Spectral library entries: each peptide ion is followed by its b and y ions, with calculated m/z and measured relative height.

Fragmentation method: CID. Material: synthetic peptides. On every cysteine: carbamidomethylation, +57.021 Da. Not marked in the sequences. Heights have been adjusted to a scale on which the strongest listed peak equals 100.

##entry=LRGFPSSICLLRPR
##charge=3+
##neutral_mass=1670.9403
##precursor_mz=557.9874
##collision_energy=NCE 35
m/z	relative abundance	assignment
175.119	4.0	y1
270.192	7.0	b2
271.182	4.0	y4²⁺
272.172	16.0	y2
286.171	2.0	b5²⁺
327.214	5.0	b3
329.687	1.0	b6²⁺
373.203	2.0	b7²⁺
407.739	10.0	y6²⁺
428.273	5.0	y3
429.745	7.0	b8²⁺
464.281	8.0	y7²⁺
474.282	6.0	b4
507.797	7.0	y8²⁺
509.761	5.0	b9²⁺
541.357	17.0	y4
551.313	5.0	y9²⁺
566.303	1.0	b10²⁺
571.335	3.0	b5
599.840	39.0	y10²⁺
622.845	1.0	b11²⁺
654.441	8.0	y5
658.367	8.0	b6
673.374	10.0	y11²⁺
700.895	29.0	b12²⁺
701.885	100.0	y12²⁺
745.399	27.0	b7
749.422	13.0	b13²⁺
779.935	2.0	y13²⁺
814.472	9.0	y6
858.483	14.0	b8
927.556	5.0	y7
1018.514	4.0	b9
1131.598	3.0	b10

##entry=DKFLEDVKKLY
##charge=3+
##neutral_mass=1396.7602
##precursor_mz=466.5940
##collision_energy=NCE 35
m/z	relative abundance	assignment
182.081	4.0	y1
244.129	4.0	b2
276.181	3.0	y4²⁺
295.165	3.0	y2
317.166	3.0	b5²⁺
325.715	100.0	y5²⁺
374.679	4.0	b6²⁺
383.229	16.0	y6²⁺
391.198	4.0	b3
423.260	8.0	y3
424.213	5.0	b7²⁺
447.750	17.0	y7²⁺
488.261	2.0	b8²⁺
504.282	22.0	b4
551.355	15.0	y4
552.308	8.0	b9²⁺
577.826	62.0	y9²⁺
608.850	4.0	b10²⁺
633.324	15.0	b5
641.874	5.0	y10²⁺
650.424	3.0	y5
748.351	28.0	b6
765.451	3.0	y6
894.493	2.0	y7

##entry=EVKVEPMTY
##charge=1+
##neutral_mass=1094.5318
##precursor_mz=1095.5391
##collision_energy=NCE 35
m/z	relative abundance	assignment
357.213	13.0	b3
414.169	4.0	y3
456.282	17.0	b4
511.222	47.0	y4
585.324	100.0	b5
640.265	16.0	y5
682.377	2.0	b6
739.333	4.0	y6
813.417	16.0	b7
867.428	39.0	y7
914.465	48.0	b8
966.496	30.0	y8

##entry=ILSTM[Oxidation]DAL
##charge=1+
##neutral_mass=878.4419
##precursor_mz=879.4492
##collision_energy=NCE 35
m/z	relative abundance	assignment
318.166	3.0	y3
415.255	6.0	b4
465.201	14.0	y4
562.291	15.0	b5
566.249	23.0	y5
653.281	56.0	y6
677.317	47.0	b6
748.355	100.0	b7
766.365	12.0	y7

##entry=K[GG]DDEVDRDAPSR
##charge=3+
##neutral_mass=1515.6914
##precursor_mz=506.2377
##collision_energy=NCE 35
m/z	relative abundance	assignment
175.119	3.0	y1
262.151	2.0	y2
351.159	42.0	b5²⁺
358.172	9.0	b2
359.204	15.0	y3
408.672	8.0	b6²⁺
430.241	31.0	y4
458.236	33.0	y8²⁺
473.199	11.0	b3
486.723	18.0	b7²⁺
522.757	34.0	y9²⁺
544.236	21.0	b8²⁺
545.268	15.0	y5
579.755	75.0	b9²⁺
602.242	6.0	b4
628.281	5.0	b10²⁺
637.784	100.0	y11²⁺
671.797	9.0	b11²⁺
701.310	3.0	b5
701.369	91.0	y6
816.396	4.0	y7

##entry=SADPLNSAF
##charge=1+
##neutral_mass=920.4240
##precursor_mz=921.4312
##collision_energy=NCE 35
m/z	relative abundance	assignment
438.198	3.0	y4
484.240	5.0	b5
598.283	17.0	b6
648.335	39.0	y6
685.315	26.0	b7
756.352	100.0	b8
763.362	11.0	y7

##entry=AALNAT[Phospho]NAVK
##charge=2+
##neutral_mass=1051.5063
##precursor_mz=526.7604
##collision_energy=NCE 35
m/z	relative abundance	assignment
246.181	13.0	y2
256.166	12.0	b3
317.218	7.0	y3
342.160	1.0	y6²⁺
370.208	11.0	b4
431.261	7.0	y4
441.246	10.0	b5
455.723	100.0	y8²⁺
491.242	10.0	y9²⁺
612.275	18.0	y5
683.312	20.0	y6
736.303	3.0	b7
797.355	45.0	y7
807.340	10.0	b8
906.408	42.0	b9
910.439	12.0	y8

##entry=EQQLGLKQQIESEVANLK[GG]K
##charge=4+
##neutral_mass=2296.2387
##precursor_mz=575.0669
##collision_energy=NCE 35
m/z	relative abundance	assignment
308.692	1.0	y4²⁺
344.211	3.0	y5²⁺
386.167	2.0	b3
389.251	6.0	y2
393.745	3.0	y6²⁺
399.229	1.0	b7²⁺
415.566	2.0	y10³⁺
458.267	2.0	y7²⁺
463.259	1.0	b8²⁺
499.251	4.0	b4
500.939	2.0	y12³⁺
501.783	6.0	y8²⁺
502.335	7.0	y3
527.288	1.0	b9²⁺
543.637	71.0	y13³⁺
556.273	4.0	b5
566.304	35.0	y9²⁺
581.332	2.0	y14³⁺
600.339	100.0	y15³⁺
616.378	12.0	y4
622.846	15.0	y10²⁺
638.034	29.0	y16³⁺
648.351	3.0	b11²⁺
669.357	4.0	b6
680.720	21.0	y17³⁺
687.415	20.0	y5
691.867	2.0	b12²⁺
717.718	2.0	b18³⁺
723.406	1.0	y18³⁺
750.904	2.0	y12²⁺
756.389	9.0	b13²⁺
786.483	3.0	y6
797.452	3.0	b7
805.923	6.0	b14²⁺
1002.558	1.0	y8

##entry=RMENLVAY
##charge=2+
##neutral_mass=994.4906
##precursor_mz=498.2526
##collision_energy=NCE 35
m/z	relative abundance	assignment
182.081	51.0	y1
253.118	57.0	y2
352.187	5.0	y3
372.197	8.0	b6²⁺
407.716	49.0	b7²⁺
417.191	5.0	b3
644.318	15.0	b5
743.387	98.0	b6
814.424	100.0	b7

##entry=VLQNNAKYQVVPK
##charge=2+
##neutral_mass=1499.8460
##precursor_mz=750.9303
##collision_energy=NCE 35
m/z	relative abundance	assignment
244.166	46.0	y2
341.218	6.0	b3
343.234	23.0	y3
367.216	1.0	y6²⁺
384.722	1.0	b7²⁺
431.263	1.0	y7²⁺
442.302	8.0	y4
455.261	4.0	b4
466.253	1.0	b8²⁺
523.803	2.0	y9²⁺
530.283	2.0	b9²⁺
569.304	2.0	b5
570.361	17.0	y5
580.825	4.0	y10²⁺
629.351	7.0	b11²⁺
644.854	26.0	y11²⁺
677.878	3.0	b12²⁺
701.396	16.0	y12²⁺
733.424	62.0	y6
768.436	15.0	b7
931.500	12.0	b8
932.556	4.0	y8
1046.599	19.0	y9
1059.558	8.0	b9
1158.627	32.0	b10
1160.642	26.0	y10
1257.695	100.0	b11
1288.701	9.0	y11
1354.748	1.0	b12

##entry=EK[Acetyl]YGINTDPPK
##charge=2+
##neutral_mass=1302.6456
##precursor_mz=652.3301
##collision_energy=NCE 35
m/z	relative abundance	assignment
244.166	9.0	y2
300.155	8.0	b2
317.166	2.0	b5²⁺
341.218	100.0	y3
456.245	8.0	y4
463.219	6.0	b3
502.756	44.0	y9²⁺
557.293	13.0	y5
587.809	7.0	y10²⁺
633.324	6.0	b5
671.336	78.0	y6
747.367	1.0	b6
784.420	8.0	y7
841.441	64.0	y8
848.415	2.0	b7
963.442	39.0	b8
1004.505	72.0	y9
1060.495	3.0	b9
1157.547	1.0	b10